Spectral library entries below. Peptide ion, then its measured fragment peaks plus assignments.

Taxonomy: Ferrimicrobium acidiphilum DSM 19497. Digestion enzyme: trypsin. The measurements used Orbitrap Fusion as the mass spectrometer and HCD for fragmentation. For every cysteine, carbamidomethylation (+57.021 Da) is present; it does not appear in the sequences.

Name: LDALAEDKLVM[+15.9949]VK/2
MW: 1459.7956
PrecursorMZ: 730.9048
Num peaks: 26
152.479 7
154.152 7
170.232 9
173.382 30
173.401 100
229.118 13 b2
256.452 7
266.565 9
296.128 8
300.155 30 b3
351.594 10
492.286 10 y4
524.793 9 y9^2
616.850 32 y11^2
674.363 12 y12^2
698.908 65 precursor-CH4SO^2
721.888 10
722.398 13 precursor-NH3^2
791.937 10
848.493 16 y7
891.429 13
974.954 10
977.541 19 y8
1048.567 33 y9
1314.705 11 b12
1448.678 10
Posterior probability: 0.99